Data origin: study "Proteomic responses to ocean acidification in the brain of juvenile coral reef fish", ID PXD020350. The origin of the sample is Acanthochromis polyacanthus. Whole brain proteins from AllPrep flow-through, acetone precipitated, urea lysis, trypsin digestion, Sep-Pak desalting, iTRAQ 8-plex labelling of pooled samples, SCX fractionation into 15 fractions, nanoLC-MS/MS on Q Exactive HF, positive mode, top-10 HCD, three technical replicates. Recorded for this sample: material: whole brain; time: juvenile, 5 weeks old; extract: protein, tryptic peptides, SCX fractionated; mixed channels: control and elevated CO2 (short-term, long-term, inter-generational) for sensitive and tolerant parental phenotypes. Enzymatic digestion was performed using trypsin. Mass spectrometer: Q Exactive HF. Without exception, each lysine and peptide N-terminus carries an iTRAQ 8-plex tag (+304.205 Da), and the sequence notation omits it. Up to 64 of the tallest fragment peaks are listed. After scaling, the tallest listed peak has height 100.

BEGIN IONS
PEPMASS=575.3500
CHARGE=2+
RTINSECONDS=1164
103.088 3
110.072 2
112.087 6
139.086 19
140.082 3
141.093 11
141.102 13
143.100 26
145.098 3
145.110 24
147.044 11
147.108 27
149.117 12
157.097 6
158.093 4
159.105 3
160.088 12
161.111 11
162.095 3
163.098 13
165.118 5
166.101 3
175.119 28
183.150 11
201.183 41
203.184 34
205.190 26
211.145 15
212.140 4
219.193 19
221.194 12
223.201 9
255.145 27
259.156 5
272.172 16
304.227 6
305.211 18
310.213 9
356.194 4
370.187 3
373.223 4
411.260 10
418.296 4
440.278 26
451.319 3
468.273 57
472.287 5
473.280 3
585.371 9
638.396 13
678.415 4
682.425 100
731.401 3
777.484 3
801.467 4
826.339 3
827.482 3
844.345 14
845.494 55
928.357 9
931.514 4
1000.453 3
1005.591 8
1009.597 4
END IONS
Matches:
1. YPIVTPR | firm
Monoisotopic mass: 1148.6860 Da; Precursor mass error: -0.5 ppm; Explained intensity: 38%; Backbone bonds with an ion: 6 of 6; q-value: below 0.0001; Source protein: Brevican (A0A3Q1FNC1); Taxon: Acanthochromis polyacanthus; Order not fixed by the main ion series: none
Peak assignments:
- y6, 682.425
- b1, 468.273
- y1, 175.119
- y2-NH3, 255.145
- a1, 440.278
- tag ion, 305.211
- y2, 272.172
- PIVT internal, 411.260
- y5, 585.371
- PIV internal, 310.213
- Imm-R-NH3, 112.087
- y4, 472.287
- b3, 678.415
- y3, 373.223
- y1-NH3, 158.093
- y3-NH3, 356.194
- b4, 777.484